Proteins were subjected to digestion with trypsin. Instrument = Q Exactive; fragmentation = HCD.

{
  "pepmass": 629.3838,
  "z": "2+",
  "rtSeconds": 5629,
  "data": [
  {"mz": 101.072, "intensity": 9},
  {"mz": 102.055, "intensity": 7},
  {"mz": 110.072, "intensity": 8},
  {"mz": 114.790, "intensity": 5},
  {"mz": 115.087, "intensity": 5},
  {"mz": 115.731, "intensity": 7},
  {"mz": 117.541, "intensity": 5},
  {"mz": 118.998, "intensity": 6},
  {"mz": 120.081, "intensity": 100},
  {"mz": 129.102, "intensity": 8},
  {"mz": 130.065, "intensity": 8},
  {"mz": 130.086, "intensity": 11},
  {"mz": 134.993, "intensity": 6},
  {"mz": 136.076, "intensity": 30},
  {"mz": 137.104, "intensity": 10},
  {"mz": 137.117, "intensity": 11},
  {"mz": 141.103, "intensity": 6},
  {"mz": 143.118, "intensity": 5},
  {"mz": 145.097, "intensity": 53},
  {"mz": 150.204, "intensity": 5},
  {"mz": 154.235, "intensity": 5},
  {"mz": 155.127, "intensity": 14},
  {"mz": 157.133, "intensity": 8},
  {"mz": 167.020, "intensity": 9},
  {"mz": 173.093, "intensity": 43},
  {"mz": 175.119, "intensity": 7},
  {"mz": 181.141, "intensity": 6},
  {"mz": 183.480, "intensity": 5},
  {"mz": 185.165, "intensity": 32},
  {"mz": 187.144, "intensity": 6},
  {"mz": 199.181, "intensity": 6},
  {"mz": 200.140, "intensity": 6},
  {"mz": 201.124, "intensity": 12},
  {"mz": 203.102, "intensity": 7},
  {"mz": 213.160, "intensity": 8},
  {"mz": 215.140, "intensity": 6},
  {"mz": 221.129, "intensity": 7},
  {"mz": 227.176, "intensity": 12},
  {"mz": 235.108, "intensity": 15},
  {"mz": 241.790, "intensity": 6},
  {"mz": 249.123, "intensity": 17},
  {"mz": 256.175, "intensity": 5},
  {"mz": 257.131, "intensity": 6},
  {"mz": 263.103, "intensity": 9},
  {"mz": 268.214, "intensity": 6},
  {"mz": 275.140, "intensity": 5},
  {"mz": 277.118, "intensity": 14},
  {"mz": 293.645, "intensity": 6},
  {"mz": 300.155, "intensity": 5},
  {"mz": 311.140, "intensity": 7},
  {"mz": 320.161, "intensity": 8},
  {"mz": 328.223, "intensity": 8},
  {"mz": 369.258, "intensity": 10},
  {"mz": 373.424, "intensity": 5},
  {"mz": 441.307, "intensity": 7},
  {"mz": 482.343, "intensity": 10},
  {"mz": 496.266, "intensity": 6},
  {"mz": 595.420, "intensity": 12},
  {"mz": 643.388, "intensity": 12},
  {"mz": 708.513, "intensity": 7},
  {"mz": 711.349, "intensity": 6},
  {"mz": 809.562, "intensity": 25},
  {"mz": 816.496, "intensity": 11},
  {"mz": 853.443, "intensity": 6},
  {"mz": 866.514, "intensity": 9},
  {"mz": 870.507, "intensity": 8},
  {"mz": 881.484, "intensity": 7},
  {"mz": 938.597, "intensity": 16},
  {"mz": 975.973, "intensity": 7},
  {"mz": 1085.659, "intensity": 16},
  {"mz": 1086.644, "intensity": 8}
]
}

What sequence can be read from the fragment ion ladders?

Precursor m/z 629.3838, charge 2+, neutral mass 1256.753 Da.

y series, reading in from the C-terminus, initial value water plus a proton (19.018):
y1 155.127: +136.109 = K(+8.01)
y2 256.175: +101.048 = T
y3 369.258: +113.083 = L/I
y4 482.343: +113.085 = L/I
y5 595.420: +113.077 = L/I
y6 708.513: +113.093 = L/I
y7 809.562: +101.049 = T
y8 938.597: +129.035 = E
y9 1085.659: +147.062 = F
What remains between the final y ion and the whole peptide (MH+)? 172.10 = a gap, perhaps A + T

The b ladder begins at 1.007 (a proton) and is read from the N-terminus:
b2 173.093: +172.086 = a gap, perhaps A + T
b3 320.161: +147.068 = F

Reading, N- to C-terminus: [gap 172.086]FETLLLLTK[+8.0142] (unresolved stretches are given as masses). Each L may be isoleucine.

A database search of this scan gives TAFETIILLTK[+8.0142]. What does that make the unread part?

Gap 172.086 -> TA (172.085)
Its calculated mass is 1256.747 Da, and the precursor gives 1256.753.

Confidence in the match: near certain
Peak identities:
ion	m/z
Imm-F	120.081
a2	145.097
b2	173.093
y7	809.562
y9	1085.659
y8	938.597
y1	155.127
y5	595.420
y1-H2O	137.117
y4	482.343
y3	369.258
b3	320.161
TII internal	328.223
Imm-E	102.055
y6	708.513
TIIL internal	441.307
y2	256.175